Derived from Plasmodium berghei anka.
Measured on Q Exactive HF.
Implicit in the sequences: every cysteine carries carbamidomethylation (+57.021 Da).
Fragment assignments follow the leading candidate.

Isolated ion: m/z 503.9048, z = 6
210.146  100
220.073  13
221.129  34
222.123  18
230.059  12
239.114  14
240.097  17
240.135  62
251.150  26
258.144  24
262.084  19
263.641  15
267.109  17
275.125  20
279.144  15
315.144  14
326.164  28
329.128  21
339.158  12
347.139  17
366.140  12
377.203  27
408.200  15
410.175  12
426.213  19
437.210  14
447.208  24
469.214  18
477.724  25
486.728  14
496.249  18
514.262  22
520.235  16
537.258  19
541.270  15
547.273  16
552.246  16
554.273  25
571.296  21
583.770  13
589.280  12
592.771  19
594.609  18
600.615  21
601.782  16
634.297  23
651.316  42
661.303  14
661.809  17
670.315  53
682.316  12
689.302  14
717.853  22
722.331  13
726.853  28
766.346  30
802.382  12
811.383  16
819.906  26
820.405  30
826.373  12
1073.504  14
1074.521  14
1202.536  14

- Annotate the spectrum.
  {"239.114": "internal HT", "240.135": "b2-H2O", "251.150": "internal LH", "258.144": "b2", "262.084": "internal TC", "267.109": "internal HE", "275.125": "internal HH", "315.144": "internal WQ", "326.164": "y5^2+", "329.128": "internal CSV-H2O", "347.139": "internal CSV", "377.203": "y3", "426.213": "b3-H2O", "437.210": "internal LHEG", "447.208": "y11^3+", "477.724": "b8-H2O^2+", "486.728": "b8^2+", "496.249": "y4-H2O", "514.262": "y4", "537.258": "y9^2+", "554.273": "b4-H2O", "571.296": "internal KWQQ", "592.771": "y10-H2O^2+", "601.782": "y10^2+", "634.297": "y5-NH3", "651.316": "y5", "661.303": "y11-H2O^2+", "661.809": "y11-H2O^2+ isotope", "670.315": "y11^2+", "717.853": "y12-H2O^2+", "726.853": "y12^2+", "766.346": "y6", "811.383": "y14-NH3^2+", "819.906": "y14^2+", "820.405": "y14^2+ isotope", "1073.504": "y9", "1074.521": "y9 isotope", "1202.536": "y10"}

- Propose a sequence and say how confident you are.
  EKWQQGNTFTCSVLHEGLHN(deam)HHTEK (almost certain)

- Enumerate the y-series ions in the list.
  y3, y4, y5, y6, y9, y10, y11, y12 and y14.